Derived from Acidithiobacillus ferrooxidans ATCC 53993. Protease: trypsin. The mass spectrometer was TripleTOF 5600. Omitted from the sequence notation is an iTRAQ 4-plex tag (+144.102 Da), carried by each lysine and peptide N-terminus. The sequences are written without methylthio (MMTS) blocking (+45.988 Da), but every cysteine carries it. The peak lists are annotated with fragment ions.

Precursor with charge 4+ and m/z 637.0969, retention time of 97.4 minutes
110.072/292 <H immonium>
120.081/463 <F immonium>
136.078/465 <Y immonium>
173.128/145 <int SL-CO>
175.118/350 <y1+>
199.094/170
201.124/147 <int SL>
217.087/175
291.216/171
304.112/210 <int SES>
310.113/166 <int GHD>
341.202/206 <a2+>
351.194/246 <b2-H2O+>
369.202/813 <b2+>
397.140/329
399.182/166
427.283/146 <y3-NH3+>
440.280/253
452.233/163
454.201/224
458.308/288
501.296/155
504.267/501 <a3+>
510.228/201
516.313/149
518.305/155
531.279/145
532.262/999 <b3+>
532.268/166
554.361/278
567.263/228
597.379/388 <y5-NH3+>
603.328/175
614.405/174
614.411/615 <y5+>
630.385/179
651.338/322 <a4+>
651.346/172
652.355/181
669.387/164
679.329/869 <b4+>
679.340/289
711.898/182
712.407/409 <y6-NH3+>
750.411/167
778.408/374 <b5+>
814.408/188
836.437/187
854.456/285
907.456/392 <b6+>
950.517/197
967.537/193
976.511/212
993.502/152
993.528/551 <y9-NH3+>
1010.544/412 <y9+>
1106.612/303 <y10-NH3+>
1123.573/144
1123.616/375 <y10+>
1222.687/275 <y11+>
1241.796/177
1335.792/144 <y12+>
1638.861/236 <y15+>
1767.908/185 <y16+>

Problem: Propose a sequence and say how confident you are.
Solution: SHYFVESESLVISGHDGILRR - 0.99

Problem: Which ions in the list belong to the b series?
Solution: b2, b3, b4, b5 and b6.

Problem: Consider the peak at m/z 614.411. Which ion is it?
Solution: That peak, m/z 614.411, is y5+: the last 5 residues (GILRR), charge 1+.

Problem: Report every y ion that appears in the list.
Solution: y1, y5, y9, y10, y11, y12, y15 and y16.

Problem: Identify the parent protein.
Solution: Fructose-1,6-bisphosphatase (glpX, A0A2W1K1G0), residues 286 to 306.